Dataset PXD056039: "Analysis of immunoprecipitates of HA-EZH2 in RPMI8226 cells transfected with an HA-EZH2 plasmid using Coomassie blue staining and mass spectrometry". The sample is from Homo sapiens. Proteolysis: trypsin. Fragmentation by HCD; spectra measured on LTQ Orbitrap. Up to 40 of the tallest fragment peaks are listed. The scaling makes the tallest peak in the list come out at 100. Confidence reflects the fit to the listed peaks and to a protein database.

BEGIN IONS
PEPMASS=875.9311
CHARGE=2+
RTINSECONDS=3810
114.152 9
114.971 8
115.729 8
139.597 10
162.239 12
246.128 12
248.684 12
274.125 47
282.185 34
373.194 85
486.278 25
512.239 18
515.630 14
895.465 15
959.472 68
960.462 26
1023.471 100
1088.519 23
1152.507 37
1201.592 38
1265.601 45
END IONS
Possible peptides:
1) LC[Carbamidomethyl]VILEPM[Oxidation]QELM[Oxidation]SR 90%
Chemical formula: C73H127N19O24S3; Calculated mass: 1749.8464 Da; Error: +0.7 ppm; Intensity explained: 71%; Cleavages seen: 5 of 13; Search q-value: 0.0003; Measured neutral mass: 1749.848 Da
Annotated peaks:
- 1023.471: y8
- 373.194: b3
- 959.472: y8-64
- 274.125: b2
- 1265.601: y10
- 1152.507: y9
- 486.278: b4
- 1088.519: y9-64
- 512.239: y8^2
- 246.128: a2